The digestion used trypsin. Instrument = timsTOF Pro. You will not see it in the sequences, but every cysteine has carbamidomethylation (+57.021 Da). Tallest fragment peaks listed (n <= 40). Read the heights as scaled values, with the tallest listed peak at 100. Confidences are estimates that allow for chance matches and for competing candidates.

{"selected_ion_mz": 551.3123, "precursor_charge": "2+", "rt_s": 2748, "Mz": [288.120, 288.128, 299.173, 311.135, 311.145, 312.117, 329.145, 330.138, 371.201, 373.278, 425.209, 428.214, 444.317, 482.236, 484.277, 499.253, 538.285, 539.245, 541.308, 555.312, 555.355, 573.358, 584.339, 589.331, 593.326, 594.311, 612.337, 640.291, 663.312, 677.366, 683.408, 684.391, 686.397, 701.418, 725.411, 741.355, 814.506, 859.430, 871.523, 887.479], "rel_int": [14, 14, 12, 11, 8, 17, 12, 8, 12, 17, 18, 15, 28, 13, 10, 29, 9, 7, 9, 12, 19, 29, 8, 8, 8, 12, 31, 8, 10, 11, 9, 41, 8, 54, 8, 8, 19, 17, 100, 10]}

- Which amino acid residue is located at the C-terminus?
  Lysine, symbol K.

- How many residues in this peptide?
  10 residues long.

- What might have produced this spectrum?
  TEGIQEALLK
Certainty: very high, 99%

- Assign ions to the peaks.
  871.523 (y8), 701.418 (y6), 684.391 (y6-NH3), 573.358 (y5), 444.317 (y4), 814.506 (y7), 555.355 (y5-H2O), 373.278 (y3), 428.214 (internal-EGIQ), 288.120 (b3), 299.173 (internal-GIQ), 329.145 (internal-QEA), 311.135 (internal-QEA-H2O), 683.408 (y6-H2O), 640.291 (b6-H2O)

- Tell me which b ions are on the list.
  b3.

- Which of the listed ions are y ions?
  y3, y4, y5, y6, y7 and y8.

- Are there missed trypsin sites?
  Zero missed sites.